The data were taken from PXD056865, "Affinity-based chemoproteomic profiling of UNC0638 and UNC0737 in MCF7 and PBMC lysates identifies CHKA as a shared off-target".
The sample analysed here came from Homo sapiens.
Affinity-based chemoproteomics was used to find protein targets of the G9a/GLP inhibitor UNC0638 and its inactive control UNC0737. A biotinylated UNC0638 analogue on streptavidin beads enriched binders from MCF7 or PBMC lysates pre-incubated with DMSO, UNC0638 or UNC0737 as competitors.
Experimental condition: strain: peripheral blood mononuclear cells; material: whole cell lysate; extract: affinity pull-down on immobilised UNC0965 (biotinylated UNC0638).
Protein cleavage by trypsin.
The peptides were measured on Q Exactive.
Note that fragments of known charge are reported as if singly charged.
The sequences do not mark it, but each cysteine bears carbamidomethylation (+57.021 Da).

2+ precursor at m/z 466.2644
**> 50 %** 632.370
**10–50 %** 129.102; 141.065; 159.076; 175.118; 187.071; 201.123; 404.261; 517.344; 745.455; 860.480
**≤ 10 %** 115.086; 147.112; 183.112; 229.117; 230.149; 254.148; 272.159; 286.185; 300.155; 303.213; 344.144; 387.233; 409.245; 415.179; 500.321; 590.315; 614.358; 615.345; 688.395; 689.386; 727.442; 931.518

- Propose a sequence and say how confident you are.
  ADIDLTKR
Estimated probability: 98%
Not ruled out: none

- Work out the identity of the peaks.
  y1 = 175.118, y2 = 303.213, y3 = 404.261, y4 = 517.344, y5 = 632.370, y6 = 745.455, y7 = 860.480, b2 = 187.071, b3 = 300.155, b4 = 415.179, y2-NH3 = 286.185, y3-NH3 = 387.233, y4-NH3 = 500.321, y5-H2O = 614.358, y5-NH3 = 615.345, y6-H2O = 727.442, a2 = 159.076, a3 = 272.159, prec = 931.518, internal DI-CO = 201.123, internal DI = 229.117, internal TK = 230.149, internal DID = 344.144

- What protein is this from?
  Small ribosomal subunit protein uS13 (RPS18, P62269), residues 48 to 55; it is shared, with other genes numbering 1.

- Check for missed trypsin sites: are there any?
  1, after K7.